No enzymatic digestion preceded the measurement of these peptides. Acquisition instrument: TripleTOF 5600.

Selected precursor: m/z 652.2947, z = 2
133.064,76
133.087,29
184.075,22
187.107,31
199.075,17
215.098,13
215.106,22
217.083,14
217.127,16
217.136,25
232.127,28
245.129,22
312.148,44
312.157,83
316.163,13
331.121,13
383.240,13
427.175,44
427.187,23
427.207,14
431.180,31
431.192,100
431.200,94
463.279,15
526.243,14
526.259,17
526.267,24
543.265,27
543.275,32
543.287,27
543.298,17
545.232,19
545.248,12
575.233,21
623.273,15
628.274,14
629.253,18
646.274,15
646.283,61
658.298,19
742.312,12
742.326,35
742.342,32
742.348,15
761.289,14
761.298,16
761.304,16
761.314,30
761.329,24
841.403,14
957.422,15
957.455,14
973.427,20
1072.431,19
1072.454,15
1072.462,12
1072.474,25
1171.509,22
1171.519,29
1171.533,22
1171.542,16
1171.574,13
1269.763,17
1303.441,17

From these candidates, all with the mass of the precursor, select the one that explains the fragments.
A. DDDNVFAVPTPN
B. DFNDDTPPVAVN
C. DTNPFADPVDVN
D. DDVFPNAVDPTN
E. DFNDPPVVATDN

Chosen: C (DTNPFADPVDVN).

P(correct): 99%
Peak annotations: 232.127 [y2]; 543.275 [y5]; 658.298 [y6]; 217.083 [b2]; 331.121 [b3]; 646.283 [b6]; 761.314 [b7]; 957.422 [b9]; 1072.462 [b10]; 1171.533 [b11]; 215.106 [y2-NH3]; 526.243 [y5-NH3]; 199.075 [b2-H2O]; 628.274 [b6-H2O]; 629.253 [b6-NH3]; 312.157 [internal-DPV]; 316.163 [internal-PFA]; 431.192 [internal-PFAD]